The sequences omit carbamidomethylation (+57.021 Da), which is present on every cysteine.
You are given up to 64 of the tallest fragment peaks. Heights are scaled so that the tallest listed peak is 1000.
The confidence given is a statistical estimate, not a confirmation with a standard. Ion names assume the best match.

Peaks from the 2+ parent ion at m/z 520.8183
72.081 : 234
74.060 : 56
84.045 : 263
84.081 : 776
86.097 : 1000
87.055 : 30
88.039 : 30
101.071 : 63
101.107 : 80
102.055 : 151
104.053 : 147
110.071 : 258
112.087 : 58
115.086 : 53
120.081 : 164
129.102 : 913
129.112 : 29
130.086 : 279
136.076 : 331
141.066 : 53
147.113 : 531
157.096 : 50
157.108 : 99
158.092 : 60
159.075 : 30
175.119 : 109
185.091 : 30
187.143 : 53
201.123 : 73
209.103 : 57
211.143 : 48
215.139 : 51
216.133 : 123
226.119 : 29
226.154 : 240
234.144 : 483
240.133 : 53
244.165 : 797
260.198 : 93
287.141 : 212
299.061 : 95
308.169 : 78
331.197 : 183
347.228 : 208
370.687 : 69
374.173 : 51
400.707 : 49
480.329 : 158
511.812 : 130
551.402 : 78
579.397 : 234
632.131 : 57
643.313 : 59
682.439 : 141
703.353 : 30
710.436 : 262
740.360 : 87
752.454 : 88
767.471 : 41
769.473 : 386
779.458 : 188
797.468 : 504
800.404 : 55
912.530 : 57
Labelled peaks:
72.08	imm. V
84.08	imm. K-NH3
86.10	imm. L/I
101.11	imm. K
104.05	imm. M
112.09	imm. R-NH3
129.10	y1-H2O
129.11	a1
130.09	y1-NH3
147.11	y1
157.10	int SP-CO
185.09	int SP
211.14	int PL
226.15	y2-H2O
244.17	y2
331.20	y3
480.33	b4
511.81	prec-H2O++
551.40	a5
579.40	b5
682.44	a6
710.44	b6
769.47	a7
779.46	b7-H2O
797.47	b7
Leading candidate: RPLIVMSPK
Match confidence: 99%
Calculated monoisotopic mass: 1039.6212 Da
Mass error: +0.8 ppm
Bond coverage: 5 of 8
Protein's organism: Mytilus edulis
Observed mass: 1039.622 Da
Order taken from the database: R1-I4

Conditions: The sample is from Mytilus edulis. Digestive gland mitochondria; Pro-Q Diamond phosphoprotein enrichment; short SDS-PAGE, in-gel reduction, alkylation, trypsin digestion, StageTip cleanup; nano-LC reversed phase ESI-MS/MS on Q Exactive Plus, label-free. Conditions of this sample: material: digestive gland mitochondria; extract: phosphoprotein enrichment; treatment: hypoxia-reoxygenation (10 min anoxia, 15 min reoxygenation). The protease here was trypsin.